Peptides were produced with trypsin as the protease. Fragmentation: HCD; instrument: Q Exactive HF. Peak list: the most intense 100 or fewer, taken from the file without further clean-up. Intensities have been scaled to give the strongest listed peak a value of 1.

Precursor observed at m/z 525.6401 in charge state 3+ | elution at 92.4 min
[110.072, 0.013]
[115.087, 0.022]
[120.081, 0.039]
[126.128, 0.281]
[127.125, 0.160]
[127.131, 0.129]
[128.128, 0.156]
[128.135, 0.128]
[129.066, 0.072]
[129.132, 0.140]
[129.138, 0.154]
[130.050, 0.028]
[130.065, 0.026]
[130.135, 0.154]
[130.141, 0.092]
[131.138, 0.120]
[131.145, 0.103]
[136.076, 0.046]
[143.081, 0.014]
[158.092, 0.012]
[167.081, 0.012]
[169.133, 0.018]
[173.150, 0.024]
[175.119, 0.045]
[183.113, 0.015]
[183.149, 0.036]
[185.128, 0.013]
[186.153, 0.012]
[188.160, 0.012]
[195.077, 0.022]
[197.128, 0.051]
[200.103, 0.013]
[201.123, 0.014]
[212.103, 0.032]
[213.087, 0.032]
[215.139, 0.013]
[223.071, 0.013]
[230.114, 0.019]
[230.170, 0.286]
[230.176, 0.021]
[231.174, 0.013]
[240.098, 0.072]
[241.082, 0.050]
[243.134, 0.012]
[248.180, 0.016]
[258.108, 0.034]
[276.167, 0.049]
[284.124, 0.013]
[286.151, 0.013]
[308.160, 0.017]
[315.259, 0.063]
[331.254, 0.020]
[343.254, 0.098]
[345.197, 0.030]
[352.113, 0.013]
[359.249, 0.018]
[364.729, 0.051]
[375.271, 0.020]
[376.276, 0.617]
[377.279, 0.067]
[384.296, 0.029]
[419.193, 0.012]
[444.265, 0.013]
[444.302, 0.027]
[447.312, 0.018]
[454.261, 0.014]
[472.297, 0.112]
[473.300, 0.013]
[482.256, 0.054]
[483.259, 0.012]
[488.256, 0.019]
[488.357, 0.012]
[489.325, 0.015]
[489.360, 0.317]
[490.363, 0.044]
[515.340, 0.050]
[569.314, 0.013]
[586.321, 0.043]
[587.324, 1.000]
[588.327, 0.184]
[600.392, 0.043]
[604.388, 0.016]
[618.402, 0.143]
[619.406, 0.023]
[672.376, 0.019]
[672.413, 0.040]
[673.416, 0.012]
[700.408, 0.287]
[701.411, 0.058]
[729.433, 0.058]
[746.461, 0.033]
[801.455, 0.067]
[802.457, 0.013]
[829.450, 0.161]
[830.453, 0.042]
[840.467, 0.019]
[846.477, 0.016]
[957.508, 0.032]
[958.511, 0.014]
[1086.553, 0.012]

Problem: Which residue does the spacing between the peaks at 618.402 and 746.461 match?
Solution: Subtraction gives 128.059, which matches the residue mass of glutamine (Q) (128.059).

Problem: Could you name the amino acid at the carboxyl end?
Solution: Lysine (K).

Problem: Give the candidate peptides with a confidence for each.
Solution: {"[TMT6plex]-IEDLEQEIK[TMT6plex]": 0.99}

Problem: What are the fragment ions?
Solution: 126.128 (reporter ion), 127.125 (reporter ion), 127.131 (reporter ion), 128.128 (reporter ion), 128.135 (reporter ion), 129.132 (reporter ion), 129.138 (reporter ion), 130.135 (reporter ion), 130.141 (reporter ion), 131.138 (reporter ion), 131.145 (reporter ion), 215.139 (LE-CO internal), 230.114 (EQ-CO internal), 230.170 (whole tag), 231.174 (whole tag 13C), 240.098 (EQ-H2O internal), 243.134 (LE internal), 258.108 (EQ internal), 315.259 (a(1)), 343.254 (b(1)), 359.249 (y(1)-NH3), 364.729 (y(4)-H2O(2+)), 376.276 (y(1)), 377.279 (y(1) 13C), 444.302 (a(2)), 472.297 (b(2)), 473.300 (b(2) 13C), 489.360 (y(2)), 490.363 (y(2) 13C), 569.314 (b(3)-H2O), 587.324 (b(3)), 588.327 (b(3) 13C), 600.392 (y(3)-H2O), 618.402 (y(3)), 619.406 (y(3) 13C), 672.413 (a(4)), 673.416 (a(4) 13C), 700.408 (b(4)), 701.411 (b(4) 13C), 729.433 (y(4)-NH3), 746.461 (y(4)), 801.455 (a(5)), 802.457 (a(5) 13C), 829.450 (b(5)), 830.453 (b(5) 13C), 957.508 (b(6)), 958.511 (b(6) 13C), 1086.553 (b(7))

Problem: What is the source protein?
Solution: GRIP and coiled-coil domain-containing protein 2 (GCC2, Q8IWJ2), residues 1183 to 1191.

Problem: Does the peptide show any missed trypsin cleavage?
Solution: None were missed.

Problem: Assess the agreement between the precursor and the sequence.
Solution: The theoretical m/z is 525.6396, which gives an error of +1.0 ppm.

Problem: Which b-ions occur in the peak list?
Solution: b1, b2, b3, b4, b5, b6 and b7.